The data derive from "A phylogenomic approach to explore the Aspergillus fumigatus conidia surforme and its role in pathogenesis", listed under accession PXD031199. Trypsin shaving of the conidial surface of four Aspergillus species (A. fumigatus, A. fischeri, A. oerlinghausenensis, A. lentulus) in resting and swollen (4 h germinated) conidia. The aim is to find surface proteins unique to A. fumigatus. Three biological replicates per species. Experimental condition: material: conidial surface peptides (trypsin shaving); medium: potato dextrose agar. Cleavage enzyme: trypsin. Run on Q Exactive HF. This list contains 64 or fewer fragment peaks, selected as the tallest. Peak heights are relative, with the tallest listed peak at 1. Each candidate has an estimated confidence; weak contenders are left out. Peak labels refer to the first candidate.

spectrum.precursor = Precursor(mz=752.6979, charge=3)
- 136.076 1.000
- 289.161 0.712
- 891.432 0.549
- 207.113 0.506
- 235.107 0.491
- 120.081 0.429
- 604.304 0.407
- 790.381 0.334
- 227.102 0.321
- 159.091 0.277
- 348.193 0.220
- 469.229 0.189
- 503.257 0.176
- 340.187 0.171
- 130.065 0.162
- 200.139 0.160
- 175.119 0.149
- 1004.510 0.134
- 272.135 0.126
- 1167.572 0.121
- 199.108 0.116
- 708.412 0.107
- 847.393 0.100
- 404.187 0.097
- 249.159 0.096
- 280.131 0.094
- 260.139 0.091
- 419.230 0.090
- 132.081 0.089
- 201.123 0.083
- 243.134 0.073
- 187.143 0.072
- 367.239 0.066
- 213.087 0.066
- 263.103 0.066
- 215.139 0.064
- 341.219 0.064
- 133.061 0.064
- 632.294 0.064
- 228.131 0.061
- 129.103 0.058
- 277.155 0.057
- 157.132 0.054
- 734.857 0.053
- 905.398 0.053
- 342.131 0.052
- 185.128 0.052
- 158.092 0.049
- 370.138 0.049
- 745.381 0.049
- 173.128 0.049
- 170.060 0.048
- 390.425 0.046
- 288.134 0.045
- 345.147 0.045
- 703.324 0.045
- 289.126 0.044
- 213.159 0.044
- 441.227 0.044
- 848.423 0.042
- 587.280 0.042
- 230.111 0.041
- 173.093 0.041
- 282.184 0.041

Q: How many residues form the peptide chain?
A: Residue count: 19.

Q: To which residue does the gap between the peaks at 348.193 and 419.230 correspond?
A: A difference of 71.037 is observed; it matches alanine (A), residue mass 71.037.

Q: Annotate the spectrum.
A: 175.119 is y1 +R | 289.161 is y2 +N | 404.187 is y3 +D | 503.257 is y4 +V | 604.304 is y5 +T | 790.381 is y6 +W | 891.432 is y7 +T | 1004.510 is y8 +I | 1167.572 is y9 +Y | 235.107 is b2 +AY | 348.193 is b3 +I | 419.230 is b4 +A | 847.393 is b8 | 158.092 is y1-NH3 | 272.135 is y2-NH3 | 587.280 is y5-NH3 | 207.113 is a2 | 157.132 is int(IA-CO) | 173.128 is int(TV-CO) | 185.128 is int(IA) | 187.143 is int(IT-CO) | 199.108 is int(PE-CO) | 201.123 is int(TV) | 213.087 is int(DP) | 215.139 is int(IT) | 227.102 is int(PE) | 243.134 is int(EL) | 249.159 is int(YI-CO) | 260.139 is int(TW-CO) | 277.155 is int(YI) | 288.134 is int(TW) | 340.187 is int(PEL) | 342.131 is int(DPE) | 469.229 is int(PELE) | 632.294 is int(PELEY) | 136.076 is imm(Y) | 159.091 is imm(W)

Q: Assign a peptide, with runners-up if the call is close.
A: AYIASDPELEYITWTVDNR
Confidence: 99%

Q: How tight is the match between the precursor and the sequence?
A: The theoretical value, m/z 752.6988, yields a relative error of -1.2 ppm.